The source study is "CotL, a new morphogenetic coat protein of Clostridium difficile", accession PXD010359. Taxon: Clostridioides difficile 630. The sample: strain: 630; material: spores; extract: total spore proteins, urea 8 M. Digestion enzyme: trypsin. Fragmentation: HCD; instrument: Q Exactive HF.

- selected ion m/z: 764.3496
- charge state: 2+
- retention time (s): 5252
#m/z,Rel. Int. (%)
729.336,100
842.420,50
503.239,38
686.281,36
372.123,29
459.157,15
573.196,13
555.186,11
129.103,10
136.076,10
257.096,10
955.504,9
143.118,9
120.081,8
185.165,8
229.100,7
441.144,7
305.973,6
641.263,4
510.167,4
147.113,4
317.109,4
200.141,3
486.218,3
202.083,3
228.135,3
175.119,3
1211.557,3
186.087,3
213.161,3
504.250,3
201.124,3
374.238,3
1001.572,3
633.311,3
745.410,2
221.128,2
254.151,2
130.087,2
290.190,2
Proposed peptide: C(pyrocam)LDSNILPEPC(cam)AR (prob. 0.75)
Observed mass: 1526.685 Da
Ions assigned: y1 (175.119), int NI-CO (200.141), int SN (202.083), int NI (228.135), a2 (229.100), b2 (257.096), int DSN (317.109), b3 (372.123), b4-H2O (441.144), b4 (459.157), y4-NH3 (486.218), y4 (503.239), b5-H2O (555.186), b5 (573.196), b6 (686.281), y6 (729.336), y7 (842.420), y8 (955.504)